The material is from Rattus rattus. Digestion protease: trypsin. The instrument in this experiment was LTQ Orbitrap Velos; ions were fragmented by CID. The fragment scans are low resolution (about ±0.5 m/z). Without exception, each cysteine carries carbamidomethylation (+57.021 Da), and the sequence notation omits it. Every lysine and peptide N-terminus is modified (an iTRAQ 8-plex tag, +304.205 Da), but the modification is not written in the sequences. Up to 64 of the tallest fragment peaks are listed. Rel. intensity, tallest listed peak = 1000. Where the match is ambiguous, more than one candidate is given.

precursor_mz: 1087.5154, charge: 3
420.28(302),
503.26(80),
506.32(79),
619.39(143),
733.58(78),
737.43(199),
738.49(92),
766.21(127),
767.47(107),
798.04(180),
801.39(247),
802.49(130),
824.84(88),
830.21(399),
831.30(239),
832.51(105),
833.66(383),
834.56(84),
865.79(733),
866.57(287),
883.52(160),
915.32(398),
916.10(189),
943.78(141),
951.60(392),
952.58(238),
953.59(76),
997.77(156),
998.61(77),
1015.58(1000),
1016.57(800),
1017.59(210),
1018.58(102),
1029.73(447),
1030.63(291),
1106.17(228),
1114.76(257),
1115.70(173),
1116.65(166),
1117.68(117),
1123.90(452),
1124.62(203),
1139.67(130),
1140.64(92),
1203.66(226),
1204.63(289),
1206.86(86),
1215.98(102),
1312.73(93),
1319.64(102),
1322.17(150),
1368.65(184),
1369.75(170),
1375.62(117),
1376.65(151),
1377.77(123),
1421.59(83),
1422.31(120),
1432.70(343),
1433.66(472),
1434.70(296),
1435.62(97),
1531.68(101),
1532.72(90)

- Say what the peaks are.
  506.32 = y(4); 619.39 = y(5) +L; 1015.58 = y(9); 1203.66 = y(11) +ST; 1375.62 = y(13) +GD; 1432.70 = y(14) +G; 1531.68 = y(15) +V; 1421.59 = y(28)^2+; 420.28 = b(1) +D; 801.39 = b(4) +M(+15.99)PH; 1139.67 = b(8); 830.21 = b(13)^2+; 915.32 = b(15)^2+ +AV; 943.78 = b(16)^2+ +G; 1029.73 = b(18)^2+ +GD; 1123.90 = b(20)^2+ +ST; 1114.76 = b(20)-18^2+; 1312.73 = b(24)-18^2+; 802.49 = b(4) iso1; 1016.57 = y(9) iso1; 1140.64 = b(8) iso1; 1532.72 = y(15) iso1

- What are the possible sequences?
  DM(+15.99)PHPLAGSSSEEAVGGDSTPSPDLLM(+15.99)AR
Confidence: very strong

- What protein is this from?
  Sorting nexin-30 (Snx30, A0A0G2JUF2, Rattus norvegicus), residues 19 to 47.